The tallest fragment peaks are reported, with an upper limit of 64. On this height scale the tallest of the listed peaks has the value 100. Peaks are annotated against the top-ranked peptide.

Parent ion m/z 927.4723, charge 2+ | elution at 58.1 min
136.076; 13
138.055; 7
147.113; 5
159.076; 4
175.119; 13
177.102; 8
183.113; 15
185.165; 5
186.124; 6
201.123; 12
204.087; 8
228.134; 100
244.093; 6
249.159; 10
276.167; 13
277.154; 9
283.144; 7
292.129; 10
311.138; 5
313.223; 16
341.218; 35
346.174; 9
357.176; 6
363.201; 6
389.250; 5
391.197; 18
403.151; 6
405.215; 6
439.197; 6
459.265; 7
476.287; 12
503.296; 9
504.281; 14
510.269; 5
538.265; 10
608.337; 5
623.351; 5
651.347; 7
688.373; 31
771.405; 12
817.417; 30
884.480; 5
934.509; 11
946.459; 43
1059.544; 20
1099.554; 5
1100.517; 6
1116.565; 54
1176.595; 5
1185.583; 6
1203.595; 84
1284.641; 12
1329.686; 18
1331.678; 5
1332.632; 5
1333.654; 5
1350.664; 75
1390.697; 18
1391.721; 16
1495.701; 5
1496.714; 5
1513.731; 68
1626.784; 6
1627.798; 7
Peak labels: Imm-Y (136.08); y1 (175.12); b3 (228.13); int. IY-CO (249.16); y2 (276.17); int. IY (277.15); int. YF-CO (283.14); int. FSG (292.13); int. YF (311.14); a4 (313.22); b4 (341.22); y3 (389.25); int. FSGL (405.22); a5 (476.29); y4 (503.30); b5 (504.28); a6 (623.35); b6 (651.35); y6 (688.37); y7 (817.42); y8 (946.46); y9 (1059.54); y10 (1116.57); y11-H2O (1185.58); y11 (1203.60); b13-H2O (1333.65); y12 (1350.66); y13-NH3 (1496.71); y13 (1513.73)
Possible sequences:
* GAVIYFSGLEEGQNLTR	0.99
Mods: none; Formula: C82H128N22O27; Explained intensity: 71%; Bond coverage: 13 of 16; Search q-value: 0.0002; Residues the ladder does not order: G1-V3, G12-Q13

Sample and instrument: Taxonomy: Psylliodes chrysocephalus. Conditions of this sample: material: whole body, adult females (pool of 4). Peptides were produced with trypsin as the protease. MS2 spectra: HCD, acquired on Q Exactive.